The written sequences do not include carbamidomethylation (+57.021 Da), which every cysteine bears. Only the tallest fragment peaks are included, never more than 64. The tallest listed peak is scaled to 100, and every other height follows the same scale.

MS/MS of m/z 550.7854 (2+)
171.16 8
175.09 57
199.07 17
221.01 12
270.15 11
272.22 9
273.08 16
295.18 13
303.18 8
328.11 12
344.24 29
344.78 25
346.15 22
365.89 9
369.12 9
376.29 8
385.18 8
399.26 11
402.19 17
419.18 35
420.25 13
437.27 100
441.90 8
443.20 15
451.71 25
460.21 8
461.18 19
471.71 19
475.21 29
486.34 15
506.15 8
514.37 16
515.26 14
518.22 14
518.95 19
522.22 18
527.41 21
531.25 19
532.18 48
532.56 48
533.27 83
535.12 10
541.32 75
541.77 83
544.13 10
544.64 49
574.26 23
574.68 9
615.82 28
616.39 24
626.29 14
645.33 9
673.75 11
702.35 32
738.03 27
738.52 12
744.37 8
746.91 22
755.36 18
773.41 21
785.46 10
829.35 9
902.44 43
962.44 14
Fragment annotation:
- 175.09: y1
- 346.15: y4
- 475.21: y5
- 574.26: y6
- 645.33: y7
- 702.35: y8
- 773.41: y9
- 902.44: y10
- 451.71: y10²⁺
- 199.07: b2
- 328.11: b3
- 399.26: b4
- 527.41: b6
- 626.29: b7
- 755.36: b8
- 171.16: a2
- 541.77: p-H2O²⁺
Rank 1: VVEAGAVEGGGR [firm, 99%]
Formula: C45H77N15O17
Calculated mass: 1099.5622 Da
Precursor error: -5.4 ppm
Explained intensity: 31%
Cleavages seen: 8 of 11
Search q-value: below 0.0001
Protein match: WW domain-containing protein (AB1Y20_006352, A0AB34J1M9)
Taxon: Prymnesium parvum
Neutral mass: 1099.556 Da
Order taken from the database: none

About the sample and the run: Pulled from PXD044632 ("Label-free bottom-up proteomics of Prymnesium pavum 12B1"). The biological source of the sample is Prymnesium parvum. enzyme=trypsin. Spectra were acquired by CID fragmentation; the instrument was Orbitrap Fusion. Low-resolution MS/MS; allow 0.5 m/z on fragment masses.